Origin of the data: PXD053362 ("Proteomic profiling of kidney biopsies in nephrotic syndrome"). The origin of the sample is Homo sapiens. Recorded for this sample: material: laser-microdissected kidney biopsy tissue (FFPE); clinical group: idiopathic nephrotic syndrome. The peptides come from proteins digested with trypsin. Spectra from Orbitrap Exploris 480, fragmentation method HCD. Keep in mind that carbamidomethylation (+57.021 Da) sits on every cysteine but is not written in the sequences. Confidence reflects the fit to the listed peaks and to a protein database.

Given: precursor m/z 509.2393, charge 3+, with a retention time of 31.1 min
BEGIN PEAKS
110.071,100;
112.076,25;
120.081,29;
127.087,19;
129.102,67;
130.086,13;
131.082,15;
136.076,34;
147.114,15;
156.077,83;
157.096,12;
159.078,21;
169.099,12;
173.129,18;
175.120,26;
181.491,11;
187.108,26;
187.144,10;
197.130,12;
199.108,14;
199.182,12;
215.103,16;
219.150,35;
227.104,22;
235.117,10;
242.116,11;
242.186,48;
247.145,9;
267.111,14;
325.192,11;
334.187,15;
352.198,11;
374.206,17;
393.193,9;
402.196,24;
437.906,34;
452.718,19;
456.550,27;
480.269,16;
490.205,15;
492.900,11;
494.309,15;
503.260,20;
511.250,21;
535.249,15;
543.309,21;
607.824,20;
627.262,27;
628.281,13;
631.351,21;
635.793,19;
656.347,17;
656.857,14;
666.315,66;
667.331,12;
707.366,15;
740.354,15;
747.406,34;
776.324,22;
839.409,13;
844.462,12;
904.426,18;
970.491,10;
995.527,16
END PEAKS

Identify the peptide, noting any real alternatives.
TGPSNTEVIHNYGH, probability 99%

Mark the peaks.
- 110.071: imm(H)
- 131.082: a2
- 136.076: imm(Y)
- 156.077: y1
- 159.078: b2
- 242.116: GPS internal
- 456.550: y12(3+)
- 490.205: y4
- 535.249: y9(2+)
- 627.262: y5
- 635.793: y11(2+)
- 740.354: y6
- 839.409: y7